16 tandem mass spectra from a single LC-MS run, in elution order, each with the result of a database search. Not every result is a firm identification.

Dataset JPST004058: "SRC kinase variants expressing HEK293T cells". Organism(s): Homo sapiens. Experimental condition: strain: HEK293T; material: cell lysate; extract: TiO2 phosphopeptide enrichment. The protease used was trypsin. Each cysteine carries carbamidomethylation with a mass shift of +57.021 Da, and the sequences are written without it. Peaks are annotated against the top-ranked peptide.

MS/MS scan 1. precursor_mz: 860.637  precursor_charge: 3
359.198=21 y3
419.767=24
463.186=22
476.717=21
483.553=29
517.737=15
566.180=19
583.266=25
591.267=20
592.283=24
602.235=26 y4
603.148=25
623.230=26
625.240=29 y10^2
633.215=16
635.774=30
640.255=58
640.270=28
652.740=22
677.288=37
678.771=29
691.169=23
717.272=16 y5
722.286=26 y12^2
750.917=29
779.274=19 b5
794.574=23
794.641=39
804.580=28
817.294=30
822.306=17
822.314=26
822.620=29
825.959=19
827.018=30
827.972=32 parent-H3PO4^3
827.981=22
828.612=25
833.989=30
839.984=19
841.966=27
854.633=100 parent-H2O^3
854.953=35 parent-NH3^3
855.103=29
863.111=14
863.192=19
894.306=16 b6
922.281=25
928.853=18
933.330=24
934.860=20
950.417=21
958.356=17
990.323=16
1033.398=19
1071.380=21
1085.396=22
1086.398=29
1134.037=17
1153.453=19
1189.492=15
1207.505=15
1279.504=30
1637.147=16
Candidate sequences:
* DY[+79.9663]TYRDY[+79.9663]GHSSSRDDY[+79.9663]PSR	0.40
* DYTY[+79.9663]RDY[+79.9663]GHSSSRDDY[+79.9663]PSR	0.30

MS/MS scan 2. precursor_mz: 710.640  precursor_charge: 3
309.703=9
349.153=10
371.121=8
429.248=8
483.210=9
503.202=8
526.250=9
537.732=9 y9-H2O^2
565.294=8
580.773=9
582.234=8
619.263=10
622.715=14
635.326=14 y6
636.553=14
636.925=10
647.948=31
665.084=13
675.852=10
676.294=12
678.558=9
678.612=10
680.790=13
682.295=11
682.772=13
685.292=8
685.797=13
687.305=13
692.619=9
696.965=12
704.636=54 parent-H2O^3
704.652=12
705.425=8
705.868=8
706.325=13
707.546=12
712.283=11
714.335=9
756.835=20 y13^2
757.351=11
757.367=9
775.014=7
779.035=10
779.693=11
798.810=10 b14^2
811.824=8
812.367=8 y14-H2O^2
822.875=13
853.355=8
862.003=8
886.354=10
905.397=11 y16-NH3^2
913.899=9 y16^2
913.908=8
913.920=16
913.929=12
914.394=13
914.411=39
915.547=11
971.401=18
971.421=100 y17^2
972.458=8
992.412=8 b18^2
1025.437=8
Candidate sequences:
* STDGQEPHSVVY[+79.9663]DTSN[+0.9840]GKK	0.50

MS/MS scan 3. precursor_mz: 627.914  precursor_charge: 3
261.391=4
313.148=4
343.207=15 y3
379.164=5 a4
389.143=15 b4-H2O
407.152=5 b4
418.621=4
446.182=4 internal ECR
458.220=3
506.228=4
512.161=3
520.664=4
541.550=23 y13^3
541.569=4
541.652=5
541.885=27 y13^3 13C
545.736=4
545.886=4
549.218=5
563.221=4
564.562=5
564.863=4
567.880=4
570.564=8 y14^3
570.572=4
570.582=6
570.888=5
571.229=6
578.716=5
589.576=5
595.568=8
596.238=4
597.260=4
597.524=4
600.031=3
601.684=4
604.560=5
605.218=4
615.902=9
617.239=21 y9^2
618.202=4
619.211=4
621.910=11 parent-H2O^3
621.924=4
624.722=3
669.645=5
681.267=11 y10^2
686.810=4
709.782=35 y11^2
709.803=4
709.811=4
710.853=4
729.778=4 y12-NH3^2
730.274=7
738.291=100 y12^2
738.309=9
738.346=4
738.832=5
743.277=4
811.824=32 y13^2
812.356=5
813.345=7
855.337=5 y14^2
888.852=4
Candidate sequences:
* N[+0.9840]GSFGGQY[+79.9663]SECRDPAR	0.90

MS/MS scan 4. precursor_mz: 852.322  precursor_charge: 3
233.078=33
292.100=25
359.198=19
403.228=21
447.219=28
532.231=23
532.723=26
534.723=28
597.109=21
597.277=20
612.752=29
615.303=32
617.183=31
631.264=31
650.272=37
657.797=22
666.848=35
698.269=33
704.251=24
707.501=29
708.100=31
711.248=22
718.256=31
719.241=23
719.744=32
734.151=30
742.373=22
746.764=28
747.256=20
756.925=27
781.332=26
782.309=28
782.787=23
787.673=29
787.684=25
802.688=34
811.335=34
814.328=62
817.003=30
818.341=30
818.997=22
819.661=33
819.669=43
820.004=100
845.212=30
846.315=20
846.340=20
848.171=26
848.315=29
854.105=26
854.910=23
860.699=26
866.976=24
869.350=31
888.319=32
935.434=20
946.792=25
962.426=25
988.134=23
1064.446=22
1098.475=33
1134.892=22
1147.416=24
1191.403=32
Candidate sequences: unidentified

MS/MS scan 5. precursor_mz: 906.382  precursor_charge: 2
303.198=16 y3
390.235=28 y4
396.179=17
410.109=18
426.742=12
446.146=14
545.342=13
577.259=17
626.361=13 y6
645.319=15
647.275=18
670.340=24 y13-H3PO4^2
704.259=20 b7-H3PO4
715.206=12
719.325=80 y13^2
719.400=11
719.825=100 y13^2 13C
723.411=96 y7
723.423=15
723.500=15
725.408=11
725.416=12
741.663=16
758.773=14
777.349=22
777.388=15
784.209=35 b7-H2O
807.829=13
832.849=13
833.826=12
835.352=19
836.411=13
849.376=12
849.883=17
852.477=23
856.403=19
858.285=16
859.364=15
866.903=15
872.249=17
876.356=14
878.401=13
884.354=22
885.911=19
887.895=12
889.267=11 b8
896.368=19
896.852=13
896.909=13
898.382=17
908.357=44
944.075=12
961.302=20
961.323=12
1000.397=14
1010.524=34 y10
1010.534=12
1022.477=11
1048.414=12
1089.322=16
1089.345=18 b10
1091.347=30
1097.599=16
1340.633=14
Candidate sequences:
* SGDDPYS[+79.9663]SAEPHVSGVK	0.35
* SGDDPY[+79.9663]SSAEPHVSGVK	0.25

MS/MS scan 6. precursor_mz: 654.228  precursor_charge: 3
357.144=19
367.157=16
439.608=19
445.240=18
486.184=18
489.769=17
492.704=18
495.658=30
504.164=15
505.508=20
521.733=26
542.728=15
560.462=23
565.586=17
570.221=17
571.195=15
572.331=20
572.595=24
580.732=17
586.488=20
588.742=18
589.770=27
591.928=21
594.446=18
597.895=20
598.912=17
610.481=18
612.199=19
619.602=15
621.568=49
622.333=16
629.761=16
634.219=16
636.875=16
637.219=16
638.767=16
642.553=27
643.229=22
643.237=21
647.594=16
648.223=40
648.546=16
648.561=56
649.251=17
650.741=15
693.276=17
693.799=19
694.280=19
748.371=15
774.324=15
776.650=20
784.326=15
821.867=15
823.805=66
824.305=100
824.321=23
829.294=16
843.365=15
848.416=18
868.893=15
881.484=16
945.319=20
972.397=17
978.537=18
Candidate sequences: none found

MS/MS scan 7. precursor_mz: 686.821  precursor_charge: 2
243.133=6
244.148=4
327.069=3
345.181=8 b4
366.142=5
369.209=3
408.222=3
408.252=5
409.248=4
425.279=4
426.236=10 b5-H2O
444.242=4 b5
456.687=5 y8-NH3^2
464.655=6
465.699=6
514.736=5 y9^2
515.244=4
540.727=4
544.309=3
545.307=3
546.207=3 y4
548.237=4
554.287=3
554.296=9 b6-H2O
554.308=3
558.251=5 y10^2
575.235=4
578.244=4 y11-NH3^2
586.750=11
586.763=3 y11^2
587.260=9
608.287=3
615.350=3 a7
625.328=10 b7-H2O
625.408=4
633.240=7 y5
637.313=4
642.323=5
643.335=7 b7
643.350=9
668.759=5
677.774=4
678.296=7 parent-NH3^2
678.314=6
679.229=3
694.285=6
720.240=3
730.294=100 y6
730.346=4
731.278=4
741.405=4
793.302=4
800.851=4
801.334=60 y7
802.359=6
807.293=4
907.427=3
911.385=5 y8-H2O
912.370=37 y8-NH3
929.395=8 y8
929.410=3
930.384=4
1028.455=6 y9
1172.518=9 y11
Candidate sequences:
* SLGSVQAPSY[+79.9663]GAR	0.99

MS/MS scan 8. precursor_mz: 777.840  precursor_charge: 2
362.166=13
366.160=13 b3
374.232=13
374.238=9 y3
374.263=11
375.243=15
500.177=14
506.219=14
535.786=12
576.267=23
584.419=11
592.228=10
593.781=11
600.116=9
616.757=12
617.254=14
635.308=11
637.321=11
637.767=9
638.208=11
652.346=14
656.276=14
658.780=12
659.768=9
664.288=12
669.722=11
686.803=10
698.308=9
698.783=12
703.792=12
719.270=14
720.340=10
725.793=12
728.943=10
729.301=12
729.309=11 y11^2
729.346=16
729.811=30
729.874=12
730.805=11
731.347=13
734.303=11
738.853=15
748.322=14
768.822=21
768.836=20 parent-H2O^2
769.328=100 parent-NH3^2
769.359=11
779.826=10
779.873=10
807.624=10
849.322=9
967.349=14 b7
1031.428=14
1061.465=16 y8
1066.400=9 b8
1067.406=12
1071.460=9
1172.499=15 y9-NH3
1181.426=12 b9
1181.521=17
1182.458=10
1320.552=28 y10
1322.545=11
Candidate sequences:
* PHMQTY[+79.9663]EVDLNK	0.99

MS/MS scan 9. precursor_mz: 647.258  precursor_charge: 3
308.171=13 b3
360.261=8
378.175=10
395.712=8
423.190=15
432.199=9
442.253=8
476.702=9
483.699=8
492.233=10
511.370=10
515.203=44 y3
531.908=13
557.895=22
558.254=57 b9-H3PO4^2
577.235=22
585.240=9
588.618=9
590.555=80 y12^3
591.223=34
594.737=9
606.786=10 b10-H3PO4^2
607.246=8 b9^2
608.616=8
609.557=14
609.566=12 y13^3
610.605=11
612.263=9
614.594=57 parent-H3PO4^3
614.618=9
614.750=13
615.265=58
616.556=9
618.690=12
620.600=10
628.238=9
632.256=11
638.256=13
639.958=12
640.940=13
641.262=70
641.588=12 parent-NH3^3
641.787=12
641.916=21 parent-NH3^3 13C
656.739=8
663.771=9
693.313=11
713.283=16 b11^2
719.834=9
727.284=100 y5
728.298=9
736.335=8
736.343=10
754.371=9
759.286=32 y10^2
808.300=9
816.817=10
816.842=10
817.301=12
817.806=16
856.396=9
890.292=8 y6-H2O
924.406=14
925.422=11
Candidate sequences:
* LGHDPY[+79.9663]RLT[+79.9663]PDPY[+79.9663]R	0.55

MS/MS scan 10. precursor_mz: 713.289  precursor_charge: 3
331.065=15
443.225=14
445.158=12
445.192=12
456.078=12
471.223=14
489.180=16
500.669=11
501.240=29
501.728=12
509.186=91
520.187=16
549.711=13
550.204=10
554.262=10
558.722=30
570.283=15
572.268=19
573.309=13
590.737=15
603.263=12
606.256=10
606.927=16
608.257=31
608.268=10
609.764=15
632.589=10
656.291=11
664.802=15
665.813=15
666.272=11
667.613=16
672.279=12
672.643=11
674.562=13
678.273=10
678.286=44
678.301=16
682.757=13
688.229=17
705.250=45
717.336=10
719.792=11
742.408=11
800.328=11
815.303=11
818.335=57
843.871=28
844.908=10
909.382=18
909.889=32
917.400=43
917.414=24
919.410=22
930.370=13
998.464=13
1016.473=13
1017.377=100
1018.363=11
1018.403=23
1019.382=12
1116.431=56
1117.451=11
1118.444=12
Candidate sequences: unidentified

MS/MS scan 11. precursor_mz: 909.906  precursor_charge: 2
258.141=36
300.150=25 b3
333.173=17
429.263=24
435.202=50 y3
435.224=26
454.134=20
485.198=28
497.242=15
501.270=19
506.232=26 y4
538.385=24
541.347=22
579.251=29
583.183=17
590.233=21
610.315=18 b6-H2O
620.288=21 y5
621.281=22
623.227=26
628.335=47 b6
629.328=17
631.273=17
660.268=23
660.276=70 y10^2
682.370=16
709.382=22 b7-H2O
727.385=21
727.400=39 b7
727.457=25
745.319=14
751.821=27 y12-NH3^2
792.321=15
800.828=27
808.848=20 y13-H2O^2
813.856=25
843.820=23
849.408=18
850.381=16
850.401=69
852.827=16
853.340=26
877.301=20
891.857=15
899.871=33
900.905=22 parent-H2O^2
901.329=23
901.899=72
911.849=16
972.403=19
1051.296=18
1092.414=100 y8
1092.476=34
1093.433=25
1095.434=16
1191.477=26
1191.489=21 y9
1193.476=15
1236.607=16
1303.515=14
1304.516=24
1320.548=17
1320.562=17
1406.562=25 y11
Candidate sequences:
* IADISQVY[+79.9663]TQNAEMR	0.85
* IADISQVYT[+79.9663]QNAEMR	0.15

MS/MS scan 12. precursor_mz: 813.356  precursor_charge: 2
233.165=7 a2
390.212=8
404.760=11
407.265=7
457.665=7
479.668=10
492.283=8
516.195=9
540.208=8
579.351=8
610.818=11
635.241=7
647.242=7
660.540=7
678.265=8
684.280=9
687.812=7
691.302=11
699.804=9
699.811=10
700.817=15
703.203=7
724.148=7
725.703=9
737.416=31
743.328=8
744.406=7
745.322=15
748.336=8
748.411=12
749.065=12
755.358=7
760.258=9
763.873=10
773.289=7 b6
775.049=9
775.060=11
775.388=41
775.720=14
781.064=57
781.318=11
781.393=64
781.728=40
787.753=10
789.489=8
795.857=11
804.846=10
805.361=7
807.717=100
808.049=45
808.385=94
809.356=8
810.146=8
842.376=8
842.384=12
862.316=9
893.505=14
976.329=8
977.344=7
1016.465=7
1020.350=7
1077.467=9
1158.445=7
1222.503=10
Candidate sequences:
* FLES[+79.9663]TDSFNNELK at M+2	0.20
* FLESTDS[+79.9663]FNNELK at M+2	0.15

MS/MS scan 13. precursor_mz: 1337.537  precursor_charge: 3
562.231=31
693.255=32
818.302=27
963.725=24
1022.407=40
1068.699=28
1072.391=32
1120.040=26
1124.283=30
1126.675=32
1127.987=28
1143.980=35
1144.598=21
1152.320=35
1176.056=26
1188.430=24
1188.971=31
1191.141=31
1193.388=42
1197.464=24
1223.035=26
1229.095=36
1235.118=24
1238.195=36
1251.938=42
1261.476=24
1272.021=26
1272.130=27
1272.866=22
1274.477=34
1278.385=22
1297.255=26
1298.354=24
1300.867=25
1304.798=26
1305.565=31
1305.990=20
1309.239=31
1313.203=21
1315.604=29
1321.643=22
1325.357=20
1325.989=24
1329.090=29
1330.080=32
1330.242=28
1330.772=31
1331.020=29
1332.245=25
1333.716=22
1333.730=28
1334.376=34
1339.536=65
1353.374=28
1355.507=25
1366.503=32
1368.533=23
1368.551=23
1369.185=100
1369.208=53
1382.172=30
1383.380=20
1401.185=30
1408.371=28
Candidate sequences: not identified

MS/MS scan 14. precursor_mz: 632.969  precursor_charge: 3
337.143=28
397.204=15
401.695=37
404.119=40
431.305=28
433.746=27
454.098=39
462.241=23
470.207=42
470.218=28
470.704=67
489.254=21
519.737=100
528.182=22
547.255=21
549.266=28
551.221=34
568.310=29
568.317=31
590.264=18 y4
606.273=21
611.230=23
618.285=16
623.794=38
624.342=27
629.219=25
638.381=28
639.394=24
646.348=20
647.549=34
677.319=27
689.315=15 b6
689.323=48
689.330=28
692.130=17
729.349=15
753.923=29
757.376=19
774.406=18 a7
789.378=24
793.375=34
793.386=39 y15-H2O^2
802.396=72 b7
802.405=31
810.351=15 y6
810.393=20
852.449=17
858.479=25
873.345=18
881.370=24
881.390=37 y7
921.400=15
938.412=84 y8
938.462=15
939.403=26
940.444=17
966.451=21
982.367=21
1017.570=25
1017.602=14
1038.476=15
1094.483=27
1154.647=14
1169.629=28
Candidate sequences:
* YEPVAEIGVGAYGTVY[+79.9663]K at M+1	0.75
* YEPVAEIGVGAY[+79.9663]GTVYK at M+1	0.10

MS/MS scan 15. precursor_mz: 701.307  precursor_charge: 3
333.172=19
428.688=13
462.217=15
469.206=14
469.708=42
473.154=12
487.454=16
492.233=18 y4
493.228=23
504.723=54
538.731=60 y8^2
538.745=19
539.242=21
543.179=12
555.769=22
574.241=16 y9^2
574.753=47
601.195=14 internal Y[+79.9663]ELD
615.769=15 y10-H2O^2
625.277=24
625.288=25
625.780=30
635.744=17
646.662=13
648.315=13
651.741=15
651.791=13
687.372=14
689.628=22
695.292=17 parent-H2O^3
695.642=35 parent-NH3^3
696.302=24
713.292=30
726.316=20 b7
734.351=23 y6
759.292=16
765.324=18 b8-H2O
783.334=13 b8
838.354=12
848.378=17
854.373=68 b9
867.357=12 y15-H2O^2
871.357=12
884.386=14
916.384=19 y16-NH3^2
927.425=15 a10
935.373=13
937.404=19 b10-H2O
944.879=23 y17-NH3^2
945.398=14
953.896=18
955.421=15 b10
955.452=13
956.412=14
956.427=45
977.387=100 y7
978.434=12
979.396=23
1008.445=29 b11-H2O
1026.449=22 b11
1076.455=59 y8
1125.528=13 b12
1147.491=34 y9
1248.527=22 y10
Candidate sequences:
* PVGPEDMGATAVY[+79.9663]ELDTEK	0.90

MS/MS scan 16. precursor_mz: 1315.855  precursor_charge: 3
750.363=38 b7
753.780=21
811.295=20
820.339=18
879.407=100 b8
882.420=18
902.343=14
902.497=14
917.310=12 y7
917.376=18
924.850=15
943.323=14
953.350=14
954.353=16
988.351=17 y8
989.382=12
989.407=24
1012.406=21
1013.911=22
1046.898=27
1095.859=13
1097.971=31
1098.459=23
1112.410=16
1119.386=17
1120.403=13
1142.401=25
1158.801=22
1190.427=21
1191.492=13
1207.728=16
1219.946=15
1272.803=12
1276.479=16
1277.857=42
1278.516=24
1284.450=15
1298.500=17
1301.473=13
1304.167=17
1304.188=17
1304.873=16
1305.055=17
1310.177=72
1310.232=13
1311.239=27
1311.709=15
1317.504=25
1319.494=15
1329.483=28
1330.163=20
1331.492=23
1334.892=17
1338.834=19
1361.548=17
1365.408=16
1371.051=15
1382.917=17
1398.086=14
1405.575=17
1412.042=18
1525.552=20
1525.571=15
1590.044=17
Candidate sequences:
* EETPPPVEPEEEEDTEDAGLDDWEAM[+15.9949]AS[+79.9663]DEETEK at M+1	0.30
* EETPPPVEPEEEEDTEDAGLDDW[+15.9949]EAMASDEET[+79.9663]EK at M+1	0.15
* EETPPPVEPEEEEDTEDAGLDDWEAM[+15.9949]ASDEET[+79.9663]EK at M+1	0.10